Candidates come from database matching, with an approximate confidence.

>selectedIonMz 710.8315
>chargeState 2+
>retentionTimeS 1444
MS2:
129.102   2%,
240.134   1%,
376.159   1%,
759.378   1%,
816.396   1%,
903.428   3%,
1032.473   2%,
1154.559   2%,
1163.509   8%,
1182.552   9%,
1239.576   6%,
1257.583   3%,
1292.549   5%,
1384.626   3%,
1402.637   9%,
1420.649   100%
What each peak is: 376.16 y3, 759.38 y7, 816.40 y8, 903.43 y9, 1032.47 y10, 1163.51 y11, 1292.55 y12, 1182.55 b11, 1239.58 b12, 240.13 b2-H2O, 1154.56 a11, 1420.65 precursor
Peptide: KEMESGPKASHGY, 99%
Error: +2.2 ppm; Backbone bonds with an ion: 9 of 12; Taxon: Homo sapiens; Observed mass: 1419.648 Da

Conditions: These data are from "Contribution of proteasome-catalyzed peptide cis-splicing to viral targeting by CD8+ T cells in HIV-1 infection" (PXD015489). Organism of origin: Homo sapiens. Take into account that no protease digestion was applied to these peptides. Data were collected on Orbitrap Fusion Lumos.